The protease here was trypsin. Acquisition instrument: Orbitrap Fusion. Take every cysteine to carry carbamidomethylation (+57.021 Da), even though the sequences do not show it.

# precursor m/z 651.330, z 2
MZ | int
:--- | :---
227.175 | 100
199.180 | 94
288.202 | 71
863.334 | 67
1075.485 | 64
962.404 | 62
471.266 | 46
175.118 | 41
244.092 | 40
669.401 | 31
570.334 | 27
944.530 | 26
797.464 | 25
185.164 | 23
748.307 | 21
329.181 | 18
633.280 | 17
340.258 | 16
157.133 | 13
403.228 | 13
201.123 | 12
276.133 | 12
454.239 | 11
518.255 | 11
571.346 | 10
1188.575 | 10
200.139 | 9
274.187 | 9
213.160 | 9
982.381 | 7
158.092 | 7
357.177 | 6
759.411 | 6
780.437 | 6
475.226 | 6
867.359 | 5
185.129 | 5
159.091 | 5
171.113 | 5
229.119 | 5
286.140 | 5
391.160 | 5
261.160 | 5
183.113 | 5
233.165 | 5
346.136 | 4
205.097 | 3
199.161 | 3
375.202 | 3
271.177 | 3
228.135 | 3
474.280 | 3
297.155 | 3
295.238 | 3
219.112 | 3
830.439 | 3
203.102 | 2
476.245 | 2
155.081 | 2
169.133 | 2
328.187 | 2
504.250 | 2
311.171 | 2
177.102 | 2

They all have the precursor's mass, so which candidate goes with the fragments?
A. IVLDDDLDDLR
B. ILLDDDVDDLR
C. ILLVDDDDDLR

Candidate C, ILLVDDDDDLR. b and y ions matched: 6 for A, 9 for B and 12 for C.

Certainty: confident, 99%
Fragment matches:
175.118 → y1
288.202 → y2
403.228 → y3
518.255 → y4
633.280 → y5
748.307 → y6
863.334 → y7
962.404 → y8
1075.485 → y9
1188.575 → y10
227.175 → b2
340.258 → b3
158.092 → y1-NH3
271.177 → y2-NH3
199.180 → a2
185.164 → int. LV-CO
201.123 → int. DL-CO
213.160 → int. LV
229.119 → int. DL
328.187 → int. LVD
Likely interfering peptide: AGDIFQVVPAQR, charge 2, m/z 650.85; its peaks: b3 244.092, b4 357.177, y4 471.266, y5 570.334, y6 669.401, y7 797.464, b8 830.439, y8 944.530